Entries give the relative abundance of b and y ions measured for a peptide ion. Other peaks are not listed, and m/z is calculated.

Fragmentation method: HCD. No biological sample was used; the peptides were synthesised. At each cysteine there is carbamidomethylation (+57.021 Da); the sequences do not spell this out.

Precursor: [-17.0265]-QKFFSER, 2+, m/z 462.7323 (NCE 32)
[
175.1190 52 y1+
240.1343 100 b2+
304.1616 21 y2+
387.2027 41 b3+
391.1936 92 y3+
534.2711 3 b4+
538.2620 58 y4+
685.3304 25 y5+
]

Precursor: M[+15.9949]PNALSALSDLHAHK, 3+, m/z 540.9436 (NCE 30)
[
147.1128 100 y1+
245.0954 17 b2+
246.6375 7 y4++
284.1717 25 y2+
303.1795 21 y5++
355.2088 27 y3+
360.6930 11 y6++
404.2090 25 y7++
430.1755 13 b4+
460.7511 34 y8++
492.2677 52 y4+
496.2696 34 y9++
539.7856 69 y10++
543.2595 16 b5+
596.3276 33 y11++
605.3518 24 y5+
630.2916 17 b6+
631.8462 22 y12++
688.8677 26 y13++
701.3287 48 b7+
720.3787 40 y6+
737.3940 40 y14++
807.4108 81 y7+
814.4128 9 b8+
920.4948 16 y8+
1078.5640 21 y10+
]

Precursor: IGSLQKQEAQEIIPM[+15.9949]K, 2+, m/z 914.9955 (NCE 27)
[
147.1128 2 y1+
258.1448 3 b3+
294.1482 3 y2+
371.2289 1 b4+
391.2010 100 y3+
499.2875 3 b5+
504.2850 9 y4+
606.8146 7 b11++
617.3691 2 y5+
627.3824 5 b6+
663.3566 3 b12++
719.8986 1 b13++
729.8847 2 y12++
746.4117 2 y6+
755.4410 5 b7+
786.4267 1 y13++
829.9427 1 y14++
858.4535 2 y15++
884.4836 6 b8+
945.5074 3 y8+
955.5208 5 b9+
1074.5499 3 y9+
1083.5793 3 b10+
1202.6085 5 y10+
1212.6219 5 b11+
1325.7059 13 b12+
1330.7035 5 y11+
1438.7900 41 b13+
]

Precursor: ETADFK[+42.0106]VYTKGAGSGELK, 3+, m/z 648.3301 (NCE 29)
[
147.1128 16 y1+
231.0975 16 b2+
260.1969 28 y2+
423.7376 15 y9++
446.2609 3 y4+
474.2614 14 y10++
533.2930 3 y5+
555.7931 43 y11++
590.3144 19 y6+
605.3273 41 y12++
661.3515 11 y7+
690.3801 100 y13++
718.3730 49 y8+
763.9143 61 y14++
821.4278 56 y15++
846.4680 11 y9+
856.9464 59 y16++
907.4702 7 y17++
947.5156 17 y10+
1110.5790 30 y11+
1209.6473 14 y12+
]

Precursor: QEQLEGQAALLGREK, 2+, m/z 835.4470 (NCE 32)
[
147.1128 2 y1+
258.1085 22 b2+
386.1670 36 b3+
432.2565 4 y3+
489.2780 52 y4+
499.2511 10 b4+
521.8038 6 y10++
586.3251 5 y11++
602.3621 34 y5+
628.2937 5 b5+
642.8671 5 y12++
685.3151 2 b6+
706.8964 12 y13++
715.4461 29 y6+
762.3943 14 b14++
771.4177 9 y14++
786.4832 41 y7+
813.3737 2 b7+
857.5203 46 y8+
884.4108 2 b8+
955.4479 4 b9+
985.5789 18 y9+
1042.6003 100 y10+
1068.5320 2 b10+
1171.6429 77 y11+
1181.6161 2 b11+
1284.7271 42 y12+
1394.7386 3 b13+
1412.7856 24 y13+
1541.8282 2 y14+
]